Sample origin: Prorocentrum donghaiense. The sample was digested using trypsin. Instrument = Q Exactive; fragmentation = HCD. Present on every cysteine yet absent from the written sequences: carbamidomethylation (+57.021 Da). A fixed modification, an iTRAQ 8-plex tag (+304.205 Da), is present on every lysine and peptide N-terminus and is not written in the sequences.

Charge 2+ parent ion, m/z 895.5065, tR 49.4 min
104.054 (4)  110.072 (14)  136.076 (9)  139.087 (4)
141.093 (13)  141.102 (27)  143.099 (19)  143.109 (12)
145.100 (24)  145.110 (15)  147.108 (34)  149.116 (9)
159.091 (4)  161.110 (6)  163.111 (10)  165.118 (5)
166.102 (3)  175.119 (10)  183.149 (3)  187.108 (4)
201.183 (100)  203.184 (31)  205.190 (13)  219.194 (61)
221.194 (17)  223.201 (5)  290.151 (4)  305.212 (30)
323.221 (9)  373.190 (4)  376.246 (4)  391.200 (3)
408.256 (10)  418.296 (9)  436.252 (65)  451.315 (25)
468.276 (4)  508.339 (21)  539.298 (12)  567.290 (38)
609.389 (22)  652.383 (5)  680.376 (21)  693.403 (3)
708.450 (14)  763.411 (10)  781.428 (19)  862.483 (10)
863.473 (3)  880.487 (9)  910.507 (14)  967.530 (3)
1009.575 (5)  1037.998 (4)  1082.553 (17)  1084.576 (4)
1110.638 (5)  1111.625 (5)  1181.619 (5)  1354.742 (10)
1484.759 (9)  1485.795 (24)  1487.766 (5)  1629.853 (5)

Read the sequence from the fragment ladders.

In neutral form, the 2+ precursor at m/z 895.5065 has a mass of 1788.998 Da.

y ions: C-terminus first, starting mass water plus a proton (19.018):
y1 451.315: +432.297 = K(+304.21)
y2 508.339: +57.024 = G
y3 609.389: +101.050 = T
y4 708.450: +99.061 = V
y6 910.507: +202.057 = a gap that fits D + S (order open)
y7 1009.575: +99.068 = V
y8 1110.638: +101.063 = T
From the final y ion to the full peptide (MH+): 679.37 = an unassigned stretch

Here is the b series, read from the N-terminus and starting from a proton (1.007):
b1 436.252: +435.245 = M with the terminal +304.21
b2 567.290: +131.038 = M
b3 680.376: +113.086 = L/I
b4 781.428: +101.052 = T
b5 880.487: +99.059 = V
b6 967.530: +87.043 = S
b7 1082.553: +115.023 = D
b8 1181.619: +99.066 = V
Delta mass, final b ion to full peptide (MH+ minus water): 590.38 = an unassigned stretch

Match: MMLTVSDVTGK, calculated mass 1788.994 Da. Caveat: nothing in these steps tells L from I.

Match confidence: confident
Identified fragments: 104.054 immonium M | 305.212 cleaved tag | 408.256 a1 | 436.252 b1 | 451.315 y1 | 508.339 y2 | 539.298 a2 | 567.290 b2 | 609.389 y3 | 652.383 a3 | 680.376 b3 | 708.450 y4 | 763.411 b4-H2O | 781.428 b4 | 862.483 b5-H2O | 880.487 b5 | 910.507 y6 | 967.530 b6 | 1009.575 y7 | 1082.553 b7 | 1110.638 y8 | 1181.619 b8 | 1354.742 y10